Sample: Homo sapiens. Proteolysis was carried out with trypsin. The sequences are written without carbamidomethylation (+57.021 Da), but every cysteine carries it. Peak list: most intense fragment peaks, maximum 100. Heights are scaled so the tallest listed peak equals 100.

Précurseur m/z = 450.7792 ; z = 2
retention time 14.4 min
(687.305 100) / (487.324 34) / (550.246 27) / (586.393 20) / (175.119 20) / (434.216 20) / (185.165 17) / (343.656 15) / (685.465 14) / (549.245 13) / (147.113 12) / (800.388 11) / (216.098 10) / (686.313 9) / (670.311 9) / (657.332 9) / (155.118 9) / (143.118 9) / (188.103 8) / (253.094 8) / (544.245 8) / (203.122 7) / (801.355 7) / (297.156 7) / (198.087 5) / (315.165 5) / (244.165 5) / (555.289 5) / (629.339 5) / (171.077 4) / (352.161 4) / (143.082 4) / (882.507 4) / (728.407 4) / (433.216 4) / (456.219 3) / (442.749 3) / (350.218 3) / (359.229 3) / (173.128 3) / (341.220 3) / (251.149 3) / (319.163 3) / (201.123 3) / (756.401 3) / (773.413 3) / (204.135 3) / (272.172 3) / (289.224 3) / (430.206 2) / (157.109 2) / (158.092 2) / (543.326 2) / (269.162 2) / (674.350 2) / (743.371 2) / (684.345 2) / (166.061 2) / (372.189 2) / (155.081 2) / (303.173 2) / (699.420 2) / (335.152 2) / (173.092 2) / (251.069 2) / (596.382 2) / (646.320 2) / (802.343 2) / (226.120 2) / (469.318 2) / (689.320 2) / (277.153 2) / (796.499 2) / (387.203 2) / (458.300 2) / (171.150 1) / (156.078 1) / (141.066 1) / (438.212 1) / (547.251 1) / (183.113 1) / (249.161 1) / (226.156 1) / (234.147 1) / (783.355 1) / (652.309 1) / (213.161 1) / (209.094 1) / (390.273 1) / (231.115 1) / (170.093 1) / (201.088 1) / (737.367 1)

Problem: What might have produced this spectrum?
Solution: NTVVPTK[+14.0157]K - 85%

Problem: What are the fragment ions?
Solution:
y4	487.32
y5	586.39
y6	685.47
y1	147.11
b2	216.10
a2	188.10
b3-H2O	297.16
b2-H2O	198.09
b3	315.17
y4++	244.17
internal-PTK[+14.0157]	341.22
y2	289.22
y4-H2O	469.32
y3	390.27